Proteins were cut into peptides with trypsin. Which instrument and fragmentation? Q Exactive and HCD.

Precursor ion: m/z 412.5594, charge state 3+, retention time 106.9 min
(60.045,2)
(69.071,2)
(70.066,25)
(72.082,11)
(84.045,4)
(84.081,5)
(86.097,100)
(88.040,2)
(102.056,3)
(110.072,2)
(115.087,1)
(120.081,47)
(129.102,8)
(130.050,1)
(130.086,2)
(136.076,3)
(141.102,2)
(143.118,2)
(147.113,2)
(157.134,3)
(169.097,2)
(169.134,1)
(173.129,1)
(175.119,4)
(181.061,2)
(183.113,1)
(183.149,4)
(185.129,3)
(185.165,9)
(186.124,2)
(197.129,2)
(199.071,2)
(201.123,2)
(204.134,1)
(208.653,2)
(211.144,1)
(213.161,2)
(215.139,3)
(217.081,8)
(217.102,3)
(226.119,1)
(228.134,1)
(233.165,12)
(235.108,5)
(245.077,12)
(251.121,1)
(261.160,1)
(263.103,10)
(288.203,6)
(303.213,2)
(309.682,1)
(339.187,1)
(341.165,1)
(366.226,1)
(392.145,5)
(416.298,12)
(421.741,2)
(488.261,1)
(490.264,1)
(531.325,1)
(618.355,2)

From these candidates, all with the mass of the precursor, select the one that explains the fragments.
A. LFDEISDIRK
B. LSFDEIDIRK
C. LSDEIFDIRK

A. b and y ions that find a matching peak: 10 for A, 6 for B and 6 for C.

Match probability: 0.99
Fragment matches: 60.045: immonium S; 84.045: immonium E-H2O; 84.081: immonium K-NH3; 86.097: immonium L/I; 88.040: immonium D; 102.056: immonium E; 120.081: immonium F; 129.102: y1-H2O; 130.086: y1-NH3; 147.113: y1; 173.129: internal IS-CO; 183.113: internal IS-H2O; 201.123: internal IS; 208.653: y3++; 217.081: internal DE-CO; 233.165: a2; 235.108: internal FD-CO; 245.077: internal DE; 261.160: b2; 263.103: internal FD; 303.213: y2; 309.682: y5++; 366.226: y6++; 392.145: internal FDE; 416.298: y3; 421.741: y7-H2O++; 488.261: y8++; 531.325: y4; 618.355: y5